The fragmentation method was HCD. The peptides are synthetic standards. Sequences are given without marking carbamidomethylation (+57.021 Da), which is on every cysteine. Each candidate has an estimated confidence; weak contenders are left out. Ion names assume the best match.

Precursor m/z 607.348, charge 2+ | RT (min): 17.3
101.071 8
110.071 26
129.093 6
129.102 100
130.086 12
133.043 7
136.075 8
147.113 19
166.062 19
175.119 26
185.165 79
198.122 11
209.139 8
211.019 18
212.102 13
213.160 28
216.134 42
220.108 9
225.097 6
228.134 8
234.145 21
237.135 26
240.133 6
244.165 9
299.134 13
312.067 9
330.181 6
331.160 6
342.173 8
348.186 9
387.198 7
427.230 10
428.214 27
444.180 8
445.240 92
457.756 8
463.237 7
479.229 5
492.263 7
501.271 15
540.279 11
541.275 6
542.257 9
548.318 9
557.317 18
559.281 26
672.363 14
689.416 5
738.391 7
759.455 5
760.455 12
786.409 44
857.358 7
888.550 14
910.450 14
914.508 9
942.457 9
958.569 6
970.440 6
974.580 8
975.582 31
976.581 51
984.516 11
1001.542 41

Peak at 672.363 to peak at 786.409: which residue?
The peaks are 114.046 apart, matching asparagine (N) with residue mass 114.043.

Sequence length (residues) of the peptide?
11 residues long.

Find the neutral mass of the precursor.
That works out to 1212.681 Da: (m/z − 1.00728) × 2.

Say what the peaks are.
147.11 is y1 +K | 234.15 is y2 +S | 348.19 is y3 +N | 445.24 is y4 +P | 559.28 is y5 +N | 672.36 is y6 +L | 786.41 is y7 +N | 914.51 is y8 +K | 457.76 is y8++ | 1001.54 is y9 +S | 501.27 is y9++ | 213.16 is b2 +VL | 129.10 is y1-H2O | 130.09 is y1-NH3 | 216.13 is y2-H2O | 330.18 is y3-H2O | 331.16 is y3-NH3 | 427.23 is y4-H2O | 428.21 is y4-NH3 | 541.28 is y5-H2O | 542.26 is y5-NH3 | 984.52 is y9-NH3 | 492.26 is y9-H2O++ | 185.17 is a2 | 212.10 is int NP | 228.13 is int NL | 299.13 is int PNS

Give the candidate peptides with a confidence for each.
VLSKNLNPNSK
Match probability: 0.99

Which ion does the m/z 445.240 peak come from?
The ion y4 gives the peak at m/z 445.240; it corresponds to the last 4 residues (PNSK), charge 1+.

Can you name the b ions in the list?
b2.

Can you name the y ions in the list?
y1, y2, y3, y4, y5, y6, y7, y8 and y9.